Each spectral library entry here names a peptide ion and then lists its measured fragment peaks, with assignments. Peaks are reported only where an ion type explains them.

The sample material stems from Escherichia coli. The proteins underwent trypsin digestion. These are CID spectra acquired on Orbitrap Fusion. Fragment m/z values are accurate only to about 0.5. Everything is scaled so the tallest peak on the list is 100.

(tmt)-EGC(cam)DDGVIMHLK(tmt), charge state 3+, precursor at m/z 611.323
313.66	48 (y3^2+)
376.34	62 (y1)
377.33	5 (y1 isotope)
379.26	20 (y4^2+)
432.22	4 (b6^2+)
435.90	14 (y5^2+)
481.59	10 (b7^2+)
489.36	100 (y2)
490.46	13 (y2 isotope)
513.72	55 (y7^2+)
571.35	47 (y8^2+)
576.20	8 (b3)
605.33	17 (precursor-18^3+)
626.35	59 (y3)
627.30	17 (y3 isotope)
672.37	67 (b10^2+)
691.24	20 (b4)
728.89	36 (b11^2+)
737.37	6 (y11^2+)
757.43	41 (y4)
758.36	11 (y4 isotope)
806.28	40 (b5)
807.22	12 (b5 isotope)
863.25	36 (b6)
864.32	9 (b6 isotope)
870.51	11 (y5)
962.38	73 (b7)
963.28	14 (b7 isotope)
1075.47	46 (b8)
1076.56	14 (b8 isotope)
1206.48	47 (b9)
1207.49	12 (b9 isotope)
Chance of being right: 0.99